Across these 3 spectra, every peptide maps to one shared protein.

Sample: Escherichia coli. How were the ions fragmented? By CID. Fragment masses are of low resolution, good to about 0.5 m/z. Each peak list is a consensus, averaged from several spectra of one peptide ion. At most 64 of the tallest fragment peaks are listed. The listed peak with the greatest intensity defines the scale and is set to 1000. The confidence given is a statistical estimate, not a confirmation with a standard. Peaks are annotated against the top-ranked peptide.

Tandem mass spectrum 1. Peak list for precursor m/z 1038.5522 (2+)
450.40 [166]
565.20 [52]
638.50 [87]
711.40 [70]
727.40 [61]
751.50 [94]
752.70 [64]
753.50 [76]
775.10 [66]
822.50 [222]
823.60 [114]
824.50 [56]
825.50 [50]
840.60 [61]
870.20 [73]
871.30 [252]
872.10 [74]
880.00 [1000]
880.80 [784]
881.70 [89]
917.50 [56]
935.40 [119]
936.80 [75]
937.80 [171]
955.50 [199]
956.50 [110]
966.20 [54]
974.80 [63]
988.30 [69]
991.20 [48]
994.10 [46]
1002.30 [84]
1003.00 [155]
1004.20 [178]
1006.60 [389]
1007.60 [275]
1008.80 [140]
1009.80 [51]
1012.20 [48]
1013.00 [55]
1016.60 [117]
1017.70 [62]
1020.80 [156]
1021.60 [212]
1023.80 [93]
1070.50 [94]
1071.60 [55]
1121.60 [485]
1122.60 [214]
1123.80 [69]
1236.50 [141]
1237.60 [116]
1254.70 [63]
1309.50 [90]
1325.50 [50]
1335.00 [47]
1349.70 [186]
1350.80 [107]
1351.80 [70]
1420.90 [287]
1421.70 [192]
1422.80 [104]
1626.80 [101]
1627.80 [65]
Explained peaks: y3 +KFR (450.40); y4 +D (565.20); y6 +SV (751.50); y8 +IA (935.40); y9 +A (1006.60); y10 +D (1121.60); y11 +D (1236.50); y12 +L (1349.70); y13 +A (1420.90); y14 2+ +K (775.10); y16 2+ +PL (880.00); y17 2+ +D (937.80); b7 (727.40); b8 +L (840.60); b9 +D (955.50); b10 +D (1070.50); b12 +AI (1254.70); b16 (1626.80); y8-H2O (917.50); b6-H2O (638.50); y7 or b8-H2O (822.50); b9 isotope (956.50); y9 isotope (1007.60); b10 isotope (1071.60); y10 isotope (1122.60); y12 isotope (1350.80); b16 isotope (1627.80)
Ranked matches:
  TTDPLKALDDAIASVDKFR (confident, 99%)

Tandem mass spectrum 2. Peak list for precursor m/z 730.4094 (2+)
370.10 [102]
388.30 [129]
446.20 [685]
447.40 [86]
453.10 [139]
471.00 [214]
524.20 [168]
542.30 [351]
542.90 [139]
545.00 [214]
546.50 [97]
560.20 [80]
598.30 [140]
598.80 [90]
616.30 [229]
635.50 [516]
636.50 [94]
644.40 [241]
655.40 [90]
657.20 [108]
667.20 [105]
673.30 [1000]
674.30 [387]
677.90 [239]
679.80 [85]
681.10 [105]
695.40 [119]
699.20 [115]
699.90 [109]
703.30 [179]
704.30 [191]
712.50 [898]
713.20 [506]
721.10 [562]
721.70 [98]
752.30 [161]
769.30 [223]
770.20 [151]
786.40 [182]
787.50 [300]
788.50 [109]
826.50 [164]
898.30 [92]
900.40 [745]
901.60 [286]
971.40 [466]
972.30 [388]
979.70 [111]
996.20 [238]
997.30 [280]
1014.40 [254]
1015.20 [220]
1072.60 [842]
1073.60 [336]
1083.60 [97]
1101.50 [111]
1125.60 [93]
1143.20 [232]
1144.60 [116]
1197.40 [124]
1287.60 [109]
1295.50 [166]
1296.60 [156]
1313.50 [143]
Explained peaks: y4 (446.20); y6 +AV (616.30); y7 +G (673.30); y8 +L (786.40); y9 +N (900.40); y10 +A (971.40); y11 +T (1072.60); y14 +GSA (1287.60); y14 2+ (644.40); y15 2+ +A (679.80); b5 (388.30); b7 +TA (560.20); b12 (1014.40); b13 +S (1101.50); b15 +LV (1313.50); y6-H2O (598.30); y7-H2O (655.40); y12-H2O (1125.60); b5-H2O (370.10); b6-H2O (471.00); b8-NH3 (657.20); b11-NH3 (898.30); b12-NH3 (997.30); b14-NH3 (1197.40); b15-H2O (1295.50); b9-H2O or y8-NH3 (769.30); precursor-H2O 2+ (721.10); y4 isotope (447.40); y7 isotope (674.30); y9 isotope (901.60); y11 isotope (1073.60)
Ranked matches:
  TAGSATANLGAVSLVK (confident, 99%)

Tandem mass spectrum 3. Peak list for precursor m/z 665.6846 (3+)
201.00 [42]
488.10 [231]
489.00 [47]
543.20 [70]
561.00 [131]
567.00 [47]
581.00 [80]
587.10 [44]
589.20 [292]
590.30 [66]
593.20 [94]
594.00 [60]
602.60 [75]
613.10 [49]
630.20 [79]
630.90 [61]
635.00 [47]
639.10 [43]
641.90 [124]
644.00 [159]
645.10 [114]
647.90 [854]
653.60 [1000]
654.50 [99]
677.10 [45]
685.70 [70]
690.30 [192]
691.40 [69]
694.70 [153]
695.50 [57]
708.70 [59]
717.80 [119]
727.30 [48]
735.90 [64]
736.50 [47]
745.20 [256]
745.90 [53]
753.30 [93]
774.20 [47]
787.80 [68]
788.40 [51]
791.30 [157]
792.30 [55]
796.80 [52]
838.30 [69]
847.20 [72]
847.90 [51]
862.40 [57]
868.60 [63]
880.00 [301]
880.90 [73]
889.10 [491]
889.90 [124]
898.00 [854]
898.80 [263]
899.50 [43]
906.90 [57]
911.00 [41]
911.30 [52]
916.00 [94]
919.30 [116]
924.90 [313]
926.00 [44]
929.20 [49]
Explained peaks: y4 (488.10); y5 +T (589.20); y6 +T (690.30); y7 +T (791.30); y8 +A (862.40); y9 +G (919.30); y14 2+ (717.80); y15 2+ +A (753.30); y16 2+ +S (796.80); y18 2+ +TT (898.00); b2 +TV (201.00); b14 2+ (653.60); b19 2+ (924.90); b6-H2O (543.20); b10-H2O (911.30); b15-H2O 2+ (694.70); b16-H2O 2+ (745.20); b19-H2O 2+ (916.00); y4 isotope (489.00); y5 isotope (590.30); y6 isotope (691.40); y7 isotope (792.30)
Ranked matches:
  TVTTSAPVTAFGATTTNNIK (confident, 99%)

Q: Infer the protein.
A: Flagellin (fliC, P04949).

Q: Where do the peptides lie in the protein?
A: TVTTSAPVTAFGATTTNNIK (180-199), TAGSATANLGAVSLVK (291-306), TTDPLKALDDAIASVDKFR (407-425).

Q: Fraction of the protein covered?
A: Coverage by residue: 55 of 498 (11%).